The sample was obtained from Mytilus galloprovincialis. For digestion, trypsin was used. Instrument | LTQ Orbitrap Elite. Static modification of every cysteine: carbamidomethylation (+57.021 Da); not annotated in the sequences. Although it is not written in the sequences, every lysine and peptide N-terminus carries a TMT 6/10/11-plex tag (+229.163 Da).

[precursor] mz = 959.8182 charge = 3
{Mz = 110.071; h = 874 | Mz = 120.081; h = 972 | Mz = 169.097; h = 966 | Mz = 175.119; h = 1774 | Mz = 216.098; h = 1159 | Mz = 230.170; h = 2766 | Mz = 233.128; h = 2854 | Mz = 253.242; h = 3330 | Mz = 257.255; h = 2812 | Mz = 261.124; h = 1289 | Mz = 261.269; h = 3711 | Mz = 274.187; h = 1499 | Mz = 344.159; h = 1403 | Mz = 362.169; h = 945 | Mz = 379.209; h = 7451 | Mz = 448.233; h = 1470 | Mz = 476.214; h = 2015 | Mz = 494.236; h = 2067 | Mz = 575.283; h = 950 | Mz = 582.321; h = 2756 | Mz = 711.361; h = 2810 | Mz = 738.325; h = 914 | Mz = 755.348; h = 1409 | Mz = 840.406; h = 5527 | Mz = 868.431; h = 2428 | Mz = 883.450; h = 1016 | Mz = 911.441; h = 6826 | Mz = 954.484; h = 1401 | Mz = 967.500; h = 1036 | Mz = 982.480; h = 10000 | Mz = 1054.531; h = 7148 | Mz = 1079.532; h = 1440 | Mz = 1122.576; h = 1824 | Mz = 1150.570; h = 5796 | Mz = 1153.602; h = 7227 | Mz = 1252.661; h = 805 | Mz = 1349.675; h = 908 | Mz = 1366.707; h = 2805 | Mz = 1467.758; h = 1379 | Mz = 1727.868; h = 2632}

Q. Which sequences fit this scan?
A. {"NTHEEAAPAPYTNVVSVIFNN(+0.98)GFR": 0.99}

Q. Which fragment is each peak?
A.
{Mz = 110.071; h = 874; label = imm. H | Mz = 120.081; h = 972; label = imm. F | Mz = 169.097; h = 966; label = int(AP) | Mz = 175.119; h = 1774; label = y1 | Mz = 216.098; h = 1159; label = int(TN) | Mz = 230.170; h = 2766; label = cleaved tag | Mz = 233.128; h = 2854; label = int(PY-CO) | Mz = 253.242; h = 3330; label = unassigned | Mz = 257.255; h = 2812; label = unassigned | Mz = 261.124; h = 1289; label = int(PY) | Mz = 261.269; h = 3711; label = unassigned | Mz = 274.187; h = 1499; label = unassigned | Mz = 344.159; h = 1403; label = int(PYT-H2O) | Mz = 362.169; h = 945; label = int(PYT) | Mz = 379.209; h = 7451; label = y3 | Mz = 448.233; h = 1470; label = unassigned | Mz = 476.214; h = 2015; label = int(PYTN) | Mz = 494.236; h = 2067; label = y4 | Mz = 575.283; h = 950; label = int(PYTNV) | Mz = 582.321; h = 2756; label = b3 | Mz = 711.361; h = 2810; label = b4 | Mz = 738.325; h = 914; label = y6-NH3 | Mz = 755.348; h = 1409; label = y6 | Mz = 840.406; h = 5527; label = b5 | Mz = 868.431; h = 2428; label = y7 | Mz = 883.450; h = 1016; label = a6 | Mz = 911.441; h = 6826; label = b6 | Mz = 954.484; h = 1401; label = a7 | Mz = 967.500; h = 1036; label = y8 | Mz = 982.480; h = 10000; label = b7 | Mz = 1054.531; h = 7148; label = y9 | Mz = 1079.532; h = 1440; label = b8 | Mz = 1122.576; h = 1824; label = a9 | Mz = 1150.570; h = 5796; label = b9 | Mz = 1153.602; h = 7227; label = y10 | Mz = 1252.661; h = 805; label = y11 | Mz = 1349.675; h = 908; label = y12-NH3 | Mz = 1366.707; h = 2805; label = y12 | Mz = 1467.758; h = 1379; label = y13 | Mz = 1727.868; h = 2632; label = y15}

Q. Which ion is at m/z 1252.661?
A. m/z 1252.661, ion y11, the last 11 residues (VVSVIFNNGFR), charge 1+.